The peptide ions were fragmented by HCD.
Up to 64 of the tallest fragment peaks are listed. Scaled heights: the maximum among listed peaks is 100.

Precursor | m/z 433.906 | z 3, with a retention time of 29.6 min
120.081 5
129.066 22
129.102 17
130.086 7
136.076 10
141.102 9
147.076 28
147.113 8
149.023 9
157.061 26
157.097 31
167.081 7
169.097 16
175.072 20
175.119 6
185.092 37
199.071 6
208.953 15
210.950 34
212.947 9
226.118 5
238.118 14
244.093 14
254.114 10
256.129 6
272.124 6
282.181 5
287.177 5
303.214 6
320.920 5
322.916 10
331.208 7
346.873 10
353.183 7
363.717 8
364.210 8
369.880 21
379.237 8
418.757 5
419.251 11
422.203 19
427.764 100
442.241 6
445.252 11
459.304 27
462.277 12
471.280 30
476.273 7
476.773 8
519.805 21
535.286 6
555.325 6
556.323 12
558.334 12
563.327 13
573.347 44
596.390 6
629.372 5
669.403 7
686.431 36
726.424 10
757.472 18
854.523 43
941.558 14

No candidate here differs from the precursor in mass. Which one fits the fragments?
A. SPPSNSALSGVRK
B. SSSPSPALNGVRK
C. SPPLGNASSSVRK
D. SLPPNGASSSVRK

Chosen: B (SSSPSPALNGVRK).

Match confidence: 99%
Labelled peaks: y1-H2O (129.10), y1-NH3 (130.09), internal PA-CO (141.10), a2 (147.08), y1 (147.11), b2-H2O (157.06), internal GV (157.10), internal SP-H2O (167.08), internal PA (169.10), b2 (175.07), internal SP (185.09), internal SPA-H2O (238.12), b3-H2O (244.09), internal SSP-H2O (254.11), internal SPA (256.13), internal SSP (272.12), internal PAL (282.18), y5++ (287.18), y2 (303.21), y10+++ (346.87), internal PSPA (353.18), y7++ (379.24), y8-NH3++ (419.25), y8++ (427.76), y4 (459.30), y9-H2O++ (462.28), y9++ (471.28), y10++ (519.81), y5-NH3 (556.32), y11++ (563.33), y5 (573.35), y6-NH3 (669.40), y6 (686.43), y7 (757.47), y8 (854.52), y9 (941.56)